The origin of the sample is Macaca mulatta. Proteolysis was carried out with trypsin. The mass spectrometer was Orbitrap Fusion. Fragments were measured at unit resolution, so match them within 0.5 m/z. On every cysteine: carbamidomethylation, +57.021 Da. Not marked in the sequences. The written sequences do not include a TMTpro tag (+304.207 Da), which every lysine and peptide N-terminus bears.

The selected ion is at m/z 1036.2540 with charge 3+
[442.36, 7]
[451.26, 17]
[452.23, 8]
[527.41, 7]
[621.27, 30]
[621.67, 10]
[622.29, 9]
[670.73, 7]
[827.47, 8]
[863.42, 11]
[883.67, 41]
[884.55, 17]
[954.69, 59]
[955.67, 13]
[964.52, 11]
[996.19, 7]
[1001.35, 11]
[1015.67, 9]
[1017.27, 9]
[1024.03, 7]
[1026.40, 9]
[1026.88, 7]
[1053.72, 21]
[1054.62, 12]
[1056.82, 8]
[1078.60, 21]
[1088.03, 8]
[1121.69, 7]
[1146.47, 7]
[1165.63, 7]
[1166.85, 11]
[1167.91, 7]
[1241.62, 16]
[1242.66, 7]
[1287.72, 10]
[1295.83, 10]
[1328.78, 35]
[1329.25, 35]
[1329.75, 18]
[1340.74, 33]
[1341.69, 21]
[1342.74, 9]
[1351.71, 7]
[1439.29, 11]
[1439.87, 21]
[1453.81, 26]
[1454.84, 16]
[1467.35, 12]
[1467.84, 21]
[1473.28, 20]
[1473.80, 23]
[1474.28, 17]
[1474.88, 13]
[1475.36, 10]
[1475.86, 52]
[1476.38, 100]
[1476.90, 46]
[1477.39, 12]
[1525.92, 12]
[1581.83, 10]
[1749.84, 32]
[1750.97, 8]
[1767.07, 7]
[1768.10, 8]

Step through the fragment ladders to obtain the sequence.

The precursor at m/z 1036.2540 with charge 3+ has a neutral mass of 3105.740 Da.

In the y series, reading runs from the C-terminus and begins at water plus a proton (19.018):
y1 451.26: +432.24 = K(+304.21)
y2 883.67: +432.41 = K(+304.21)
y3 954.69: +71.02 = A
y4 1053.72: +99.03 = V
y5 1166.85: +113.13 = L/I
y6 1295.83: +128.98 = E
y8 1525.92: +230.09 = possibly D + D, or E + T, or M + V
y10 1767.07: +241.15 = possibly L/I + Q
What is left from the last y ion to MH+: 1339.68 = a stretch of undetermined residues

From the N-terminus, the b series, with one proton (1.007) as its origin:
b ion 863.42: +862.41 = a stretch of undetermined residues
b ion 964.52: +101.10 = T
b ion 1078.60: +114.08 = N
b ion 1241.62: +163.02 = Y
b ion 1340.74: +99.12 = V
b ion 1453.81: +113.07 = L/I
b ion 1581.83: +128.02 = Q

Sequence with mass gaps: [862.41]TNYVLQ[230.09]ELVAKK. Each L may be isoleucine.

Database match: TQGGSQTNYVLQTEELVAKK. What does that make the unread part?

The gap of 862.41 is (tmtpro)-TQGGSQ, calculated 862.447.
The gap of 230.09 is TE, calculated 230.090.
Total: 3105.749 Da calculated, 3105.740 Da from the precursor.

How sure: firm, 99%
Fragment annotation: [(442.36, "y2²⁺"), (451.26, "y1"), (527.41, "y4²⁺"), (670.73, "b10²⁺"), (827.47, "y9²⁺"), (863.42, "b6"), (883.67, "y2"), (884.55, "y2 iso1"), (954.69, "y3"), (955.67, "y3 iso1"), (964.52, "b7"), (1053.72, "y4"), (1054.62, "y4 iso1"), (1078.60, "b8"), (1166.85, "y5"), (1167.91, "y5 iso1"), (1241.62, "b9"), (1242.66, "b9 iso1"), (1287.72, "y18²⁺"), (1295.83, "y6"), (1328.78, "b19²⁺"), (1340.74, "b10"), (1341.69, "b10 iso1"), (1351.71, "y19²⁺"), (1453.81, "b11"), (1454.84, "b11 iso1"), (1525.92, "y8"), (1581.83, "b12"), (1767.07, "y10"), (1768.10, "y10 iso1")]